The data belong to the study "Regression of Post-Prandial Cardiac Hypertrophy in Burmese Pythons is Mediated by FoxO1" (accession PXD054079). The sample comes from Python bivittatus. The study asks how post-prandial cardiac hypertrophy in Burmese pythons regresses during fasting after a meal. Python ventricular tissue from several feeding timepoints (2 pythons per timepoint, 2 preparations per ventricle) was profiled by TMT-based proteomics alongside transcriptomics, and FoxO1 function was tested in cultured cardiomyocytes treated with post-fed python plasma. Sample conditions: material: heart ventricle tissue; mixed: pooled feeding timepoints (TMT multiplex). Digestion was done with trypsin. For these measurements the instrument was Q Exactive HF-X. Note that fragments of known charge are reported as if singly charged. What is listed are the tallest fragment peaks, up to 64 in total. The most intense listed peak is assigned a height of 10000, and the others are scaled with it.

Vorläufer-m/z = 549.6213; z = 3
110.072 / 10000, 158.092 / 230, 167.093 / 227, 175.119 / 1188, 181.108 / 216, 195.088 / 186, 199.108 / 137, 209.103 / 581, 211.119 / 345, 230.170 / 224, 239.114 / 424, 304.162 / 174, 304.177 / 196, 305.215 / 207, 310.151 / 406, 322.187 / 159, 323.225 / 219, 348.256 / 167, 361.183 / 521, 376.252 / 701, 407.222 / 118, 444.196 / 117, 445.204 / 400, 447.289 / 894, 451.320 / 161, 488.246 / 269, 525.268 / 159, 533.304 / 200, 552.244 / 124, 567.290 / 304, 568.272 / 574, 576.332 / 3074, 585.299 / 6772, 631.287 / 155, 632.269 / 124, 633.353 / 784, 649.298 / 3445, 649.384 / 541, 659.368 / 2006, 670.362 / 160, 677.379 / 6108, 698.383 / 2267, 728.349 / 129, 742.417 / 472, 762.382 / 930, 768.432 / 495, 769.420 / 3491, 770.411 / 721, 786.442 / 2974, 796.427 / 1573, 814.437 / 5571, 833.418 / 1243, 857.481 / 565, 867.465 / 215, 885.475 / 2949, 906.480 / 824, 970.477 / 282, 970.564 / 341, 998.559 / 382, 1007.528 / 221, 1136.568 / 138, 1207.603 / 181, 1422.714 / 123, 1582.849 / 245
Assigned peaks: y1 at 175.12 | y2 at 304.16 | y4 at 552.24 | y5 at 649.30 | y6 at 762.38 | y7 at 833.42 | y8 at 970.48 | b1 at 376.25 | b2 at 447.29 | b3 at 576.33 | b4 at 677.38 | b5 at 814.44 | b6 at 885.48 | b7 at 998.56 | y1-NH3 at 158.09 | y4-CH4SO at 488.25 | y5-CH4SO at 585.30 | y5-H2O at 631.29 | y5-NH3 at 632.27 | y6-CH4SO at 698.38 | y7-CH4SO at 769.42 | y8-CH4SO at 906.48 | y9-CH4SO at 1007.53 | y10-CH4SO at 1136.57 | y11-CH4SO at 1207.60 | b4-H2O at 659.37 | b5-H2O at 796.43 | b6-H2O at 867.47 | a1 at 348.26 | a4 at 649.38 | a5 at 786.44 | a6 at 857.48 | a7 at 970.56 | internal HA-CO at 181.11 | internal PT at 199.11 | internal HA at 209.10 | internal TH-CO at 211.12 | internal TH at 239.11 | internal THA at 310.15 | internal HAI at 322.19 | Imm-H at 110.07 | intact tag at 305.22
Candidates:
#1 [+304.2071]-AAETHAIPTM[+15.9949]ER	99%
Chemical formula: C63[13C]7H116N18[15N]2O23S
Monoisotopic mass: 1645.8418 Da
Precursor error: +0.1 ppm
Matched intensity: 90%
Bond coverage: 10 of 11
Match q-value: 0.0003